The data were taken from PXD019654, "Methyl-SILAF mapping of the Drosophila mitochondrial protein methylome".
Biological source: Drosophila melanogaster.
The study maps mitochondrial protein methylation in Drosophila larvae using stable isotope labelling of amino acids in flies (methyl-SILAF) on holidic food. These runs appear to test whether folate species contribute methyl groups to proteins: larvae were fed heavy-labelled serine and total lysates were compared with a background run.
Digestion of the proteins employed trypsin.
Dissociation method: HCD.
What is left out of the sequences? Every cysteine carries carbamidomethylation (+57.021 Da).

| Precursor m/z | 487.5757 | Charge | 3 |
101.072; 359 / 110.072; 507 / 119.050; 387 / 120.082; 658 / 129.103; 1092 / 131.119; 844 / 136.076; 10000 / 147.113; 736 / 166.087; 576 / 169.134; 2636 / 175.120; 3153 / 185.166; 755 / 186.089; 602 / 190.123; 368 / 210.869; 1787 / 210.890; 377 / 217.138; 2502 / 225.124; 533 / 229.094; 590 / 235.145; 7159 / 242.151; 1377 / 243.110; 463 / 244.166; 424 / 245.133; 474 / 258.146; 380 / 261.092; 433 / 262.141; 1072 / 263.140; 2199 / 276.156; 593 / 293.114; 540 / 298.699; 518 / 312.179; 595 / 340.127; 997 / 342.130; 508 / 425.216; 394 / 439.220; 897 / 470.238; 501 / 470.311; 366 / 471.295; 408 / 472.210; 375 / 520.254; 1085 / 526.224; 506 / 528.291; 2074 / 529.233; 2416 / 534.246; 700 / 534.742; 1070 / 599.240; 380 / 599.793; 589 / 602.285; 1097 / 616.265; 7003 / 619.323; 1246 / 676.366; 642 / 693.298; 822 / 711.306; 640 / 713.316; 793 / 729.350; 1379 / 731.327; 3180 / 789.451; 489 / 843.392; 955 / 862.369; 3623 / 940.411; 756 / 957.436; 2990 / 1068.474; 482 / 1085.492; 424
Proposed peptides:
* YVIQNNLSGCHR (secure)
Modifications: only the fixed ones; Formula: C61H97N21O19S; Intensity explained: 56%; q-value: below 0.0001; Species: Drosophila melanogaster; Measured neutral mass: 1459.705 Da
Peak identities: immonium Y = 136.076, a2 = 235.145, y5 = 616.265, y1 = 175.120, y8 = 957.436, y4 = 529.233, b2 = 263.140, y6 = 729.350, internal-IQ = 242.151, y9-NH3 2+ = 534.742, y7 = 843.392, y8-NH3 = 940.411, y9-H2O 2+ = 534.246, y2 = 312.179, internal-NN = 229.094, y10 2+ = 599.793, immonium H = 110.072, internal-IQNN = 470.238, y9-NH3 = 1068.474, b2-H2O = 245.133, internal-QN = 243.110, y9 = 1085.492, internal-LSG = 258.146, y5-NH3 = 599.240, y3 = 472.210, immonium Q = 101.072